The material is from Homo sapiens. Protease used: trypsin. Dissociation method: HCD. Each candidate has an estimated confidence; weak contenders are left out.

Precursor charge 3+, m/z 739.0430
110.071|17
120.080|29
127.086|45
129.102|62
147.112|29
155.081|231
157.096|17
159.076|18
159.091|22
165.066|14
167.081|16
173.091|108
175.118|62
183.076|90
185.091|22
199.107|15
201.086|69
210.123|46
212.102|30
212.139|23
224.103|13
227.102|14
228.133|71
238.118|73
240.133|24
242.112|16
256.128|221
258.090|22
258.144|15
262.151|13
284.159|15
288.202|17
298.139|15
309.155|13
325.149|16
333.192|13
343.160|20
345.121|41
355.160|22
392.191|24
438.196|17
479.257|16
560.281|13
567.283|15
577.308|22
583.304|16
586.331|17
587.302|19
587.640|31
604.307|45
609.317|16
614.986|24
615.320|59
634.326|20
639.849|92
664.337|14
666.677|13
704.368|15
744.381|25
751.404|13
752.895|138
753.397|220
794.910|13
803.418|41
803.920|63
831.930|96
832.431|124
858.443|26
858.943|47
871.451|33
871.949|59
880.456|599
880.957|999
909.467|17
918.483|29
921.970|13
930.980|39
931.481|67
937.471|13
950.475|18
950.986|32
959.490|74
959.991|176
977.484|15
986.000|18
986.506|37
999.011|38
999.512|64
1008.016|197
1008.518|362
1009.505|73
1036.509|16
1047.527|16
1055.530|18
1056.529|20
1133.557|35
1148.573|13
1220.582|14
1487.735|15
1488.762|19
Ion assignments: 880.957 is y16^2+ iso1, 880.456 is y16^2+, 1008.518 is y19^2+ iso1, 256.128 is int. PGT, 753.397 is y13^2+ iso1, 1008.016 is y19^2+, 752.895 is y13^2+, 832.431 is y15^2+ iso1, 173.091 is a2, 831.930 is y15^2+, 639.849 is y11^2+, 183.076 is b2-18, 959.490 is y18^2+, 238.118 is int. PGT-18, 1009.505 is y9, 201.086 is b2, 931.481 is y17^2+ iso1, 999.512 is y19-17^2+, 803.920 is y14^2+ iso1, 175.118 is y1, 871.949 is y16-17^2+, 803.418 is y14^2+, 930.980 is y17^2+, 999.011 is y19-18^2+, 871.451 is y16-18^2+, 120.080 is Imm-F, 744.381 is y13-17^2+, 392.191 is y3-17, 577.308 is y5, 355.160 is b4, 343.160 is int. SPGT, 438.196 is b5-18, 583.304 is y10^2+, 242.112 is int. SPG, 977.484 is b19^2+, 298.139 is b3, 704.368 is y12^2+, 664.337 is y6, 262.151 is y2, 1148.573 is y10-17, 560.281 is y5-17, 921.970 is y17-18^2+, 794.910 is y14-17^2+, 224.103 is int. SPG-18
Candidate: [Acetyl]-ASPGTPGTPELRPTFSPAFSR [secure, 99%]
Chemical formula: C99H151N27O31
Calculated mass: 2214.1069 Da
Mass error: +0.1 ppm
Share of listed intensity explained: 72%
Backbone bonds with an ion: 15 of 20
Precursor neutral mass: 2214.107 Da